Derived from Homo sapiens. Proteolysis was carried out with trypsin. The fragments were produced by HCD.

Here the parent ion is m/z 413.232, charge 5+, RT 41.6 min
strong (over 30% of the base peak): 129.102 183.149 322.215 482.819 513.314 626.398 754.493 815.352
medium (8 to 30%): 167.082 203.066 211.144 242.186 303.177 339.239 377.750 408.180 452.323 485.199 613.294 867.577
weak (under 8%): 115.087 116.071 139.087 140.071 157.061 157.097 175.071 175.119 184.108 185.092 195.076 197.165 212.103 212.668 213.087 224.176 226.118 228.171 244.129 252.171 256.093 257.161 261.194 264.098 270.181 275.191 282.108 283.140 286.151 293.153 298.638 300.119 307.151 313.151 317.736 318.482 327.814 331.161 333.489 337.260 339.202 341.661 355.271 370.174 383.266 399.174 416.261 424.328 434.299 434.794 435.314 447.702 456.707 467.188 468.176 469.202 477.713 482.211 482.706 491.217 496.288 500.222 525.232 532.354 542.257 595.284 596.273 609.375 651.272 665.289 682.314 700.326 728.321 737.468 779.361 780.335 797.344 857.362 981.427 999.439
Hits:
* SDKPNASDPSVPLKIPLQR (99%)
Modifications: none
Molecular formula: C90H152N26O29
Calculated monoisotopic mass: 2061.1219 Da
Explained intensity: 82%
Protein's organism: Homo sapiens
Measured neutral mass: 2061.124 Da
Ions assigned: 157.10: PS-CO internal; 167.08: PS-H2O internal; 175.07: a2+; 175.12: y1+; 183.15: PL-CO internal; 184.11: PN-CO internal; 185.09: PS internal; 203.07: b2+; 211.14: PL internal; 212.10: PN internal; 213.09: DP internal; 242.19: LK internal; 244.13: DK internal; 252.17: y6+++; 257.16: y4++; 282.11: SDP-H2O internal; 283.14: PNA internal; 286.15: y2-NH3+; 298.64: b6-NH3++; 300.12: SDP internal; 303.18: y2+; 307.15: b6++; 313.15: b3-H2O+; 322.22: y8+++; 331.16: b3+; 339.20: PLQ internal; 339.24: PLK internal; 341.66: b7-H2O++; 355.27: LKI internal; 370.17: PNAS internal; 377.75: y6++; 399.17: b8-H2O++; 408.18: b8++; 416.26: y3+; 447.70: b9-H2O++; 452.32: PLKI internal; 456.71: b9++; 482.82: y8++; 485.20: PNASD internal; 491.22: b10-H2O++; 496.29: y4-NH3+; 500.22: b10++; 513.31: y4+; 525.23: b5-NH3+; 532.35: y9++; 542.26: b5+; 595.28: b6-H2O+; 596.27: b6-NH3+; 609.38: y5-NH3+; 613.29: b6+; 626.40: y5+; 682.31: b7-H2O+; 700.33: b7+; 737.47: y6-NH3+; 754.49: y6+; 797.34: b8-H2O+; 815.35: b8+; 867.58: y7+; 981.43: b10-H2O+; 999.44: b10+